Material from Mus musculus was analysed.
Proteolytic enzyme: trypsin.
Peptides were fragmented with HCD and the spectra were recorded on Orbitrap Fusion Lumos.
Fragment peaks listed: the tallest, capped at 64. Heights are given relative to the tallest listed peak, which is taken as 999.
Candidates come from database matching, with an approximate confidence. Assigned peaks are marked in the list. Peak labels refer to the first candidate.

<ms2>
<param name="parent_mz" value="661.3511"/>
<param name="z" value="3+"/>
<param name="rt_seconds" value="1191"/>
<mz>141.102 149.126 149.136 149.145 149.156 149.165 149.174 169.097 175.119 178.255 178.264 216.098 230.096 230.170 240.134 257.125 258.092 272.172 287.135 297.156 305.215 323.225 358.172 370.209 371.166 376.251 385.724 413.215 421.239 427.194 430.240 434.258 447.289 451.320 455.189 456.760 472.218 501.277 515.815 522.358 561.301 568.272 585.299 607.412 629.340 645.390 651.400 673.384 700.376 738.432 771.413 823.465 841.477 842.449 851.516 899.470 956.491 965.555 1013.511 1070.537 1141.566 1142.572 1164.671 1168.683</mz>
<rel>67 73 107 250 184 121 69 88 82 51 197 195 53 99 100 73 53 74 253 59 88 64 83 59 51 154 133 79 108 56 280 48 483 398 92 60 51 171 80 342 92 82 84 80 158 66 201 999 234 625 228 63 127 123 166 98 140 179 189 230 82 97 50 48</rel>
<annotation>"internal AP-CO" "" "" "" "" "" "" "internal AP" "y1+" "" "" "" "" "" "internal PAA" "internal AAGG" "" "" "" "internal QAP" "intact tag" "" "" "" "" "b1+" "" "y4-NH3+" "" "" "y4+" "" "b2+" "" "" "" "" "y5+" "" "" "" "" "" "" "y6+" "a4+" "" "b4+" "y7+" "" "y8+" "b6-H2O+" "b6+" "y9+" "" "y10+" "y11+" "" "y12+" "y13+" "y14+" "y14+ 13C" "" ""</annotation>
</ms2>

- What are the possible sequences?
  [TMTpro]-AAPEPAAGGGGAAAQAPSAR
Chance of being right: 99%
Lower-ranked matches: none

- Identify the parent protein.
  Cardiolipin synthase (CMP-forming) (Crls1, Q80ZM8), residues 75 to 94.

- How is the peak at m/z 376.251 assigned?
  Ion b1+ is the peak at m/z 376.251: the first residue (A), charge 1+.

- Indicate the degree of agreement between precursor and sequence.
  m/z (calc) = 661.3507; error = +0.6 ppm.

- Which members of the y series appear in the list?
  y1, y4, y5, y6, y7, y8, y9, y10, y11, y12, y13 and y14.